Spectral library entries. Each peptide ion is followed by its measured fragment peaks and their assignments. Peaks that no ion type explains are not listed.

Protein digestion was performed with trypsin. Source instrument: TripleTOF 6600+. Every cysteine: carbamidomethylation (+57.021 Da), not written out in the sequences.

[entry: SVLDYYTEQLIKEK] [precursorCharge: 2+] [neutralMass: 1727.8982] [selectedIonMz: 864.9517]
peak_mz | Relative | label
:--- | :--- | :---
159.112 | 0.357 | a2
187.111 | 0.428 | b2
404.248 | 0.500 | y3
415.215 | 0.214 | b4
578.275 | 0.071 | b5
630.426 | 0.143 | y5
715.352 | 0.214 | y11++
771.909 | 0.643 | y12++
855.956 | 0.147 | p-H2O++
887.508 | 0.143 | y7
988.558 | 0.286 | y8
1099.472 | 0.071 | b9
1151.633 | 1.000 | y9
1314.682 | 0.572 | y10
1411.732 | 0.060 | y11-H2O
1412.698 | 0.060 | y11-NH3
1429.725 | 0.433 | y11
$$$$
Confidence: fairly confident